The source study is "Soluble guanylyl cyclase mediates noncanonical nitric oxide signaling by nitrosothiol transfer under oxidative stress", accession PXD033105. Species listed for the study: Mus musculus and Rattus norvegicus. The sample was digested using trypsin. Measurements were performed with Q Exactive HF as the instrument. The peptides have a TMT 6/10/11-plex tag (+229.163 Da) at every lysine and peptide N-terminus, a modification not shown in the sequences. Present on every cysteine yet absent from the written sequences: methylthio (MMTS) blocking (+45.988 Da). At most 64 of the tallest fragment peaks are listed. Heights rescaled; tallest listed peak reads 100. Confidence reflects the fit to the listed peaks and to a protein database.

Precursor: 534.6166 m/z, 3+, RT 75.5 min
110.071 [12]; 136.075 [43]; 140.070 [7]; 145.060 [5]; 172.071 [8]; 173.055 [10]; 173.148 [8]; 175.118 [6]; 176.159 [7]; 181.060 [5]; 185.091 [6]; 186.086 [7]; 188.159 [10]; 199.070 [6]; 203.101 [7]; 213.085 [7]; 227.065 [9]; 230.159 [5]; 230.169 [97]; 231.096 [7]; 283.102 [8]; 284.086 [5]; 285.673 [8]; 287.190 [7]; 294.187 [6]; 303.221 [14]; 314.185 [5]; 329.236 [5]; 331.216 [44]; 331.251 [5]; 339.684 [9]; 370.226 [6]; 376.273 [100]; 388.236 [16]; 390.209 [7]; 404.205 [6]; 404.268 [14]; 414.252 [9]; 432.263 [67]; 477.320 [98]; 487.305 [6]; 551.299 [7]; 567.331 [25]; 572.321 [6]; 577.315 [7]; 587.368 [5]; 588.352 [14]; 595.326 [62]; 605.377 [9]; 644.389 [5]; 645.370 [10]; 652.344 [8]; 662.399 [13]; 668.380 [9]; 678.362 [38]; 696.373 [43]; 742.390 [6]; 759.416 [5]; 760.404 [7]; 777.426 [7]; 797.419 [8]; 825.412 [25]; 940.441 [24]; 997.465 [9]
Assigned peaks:
136.075: imm. Y
145.060: internal-DG-28
173.055: internal-DG
186.086: internal-GQ
203.101: internal-TE-28
213.085: internal-TE-18
230.159: y2-18^2
230.169: tag ion
231.096: internal-TE
294.187: y3-18^2
303.221: a1
331.216: b1
376.273: y1
404.268: a2
414.252: b2-18
432.263: b2
477.320: y2
567.331: a3
577.315: b3-18
587.368: y3-18
588.352: y3-17
595.326: b3
605.377: y3
644.389: y4-18
645.370: y4-17
662.399: y4
668.380: a4
678.362: b4-18
696.373: b4
759.416: y5-18
760.404: y5-17
777.426: y5
797.419: a5
825.412: b5
940.441: b6
997.465: b7
Shortlist:
1) TTYTEDGQTK, 99%
PTMs: only the fixed ones | Molecular formula: C63[13C]8H114N14[15N]2O25 | Theoretical neutral mass: 1600.8350 Da | Intensity explained: 81% | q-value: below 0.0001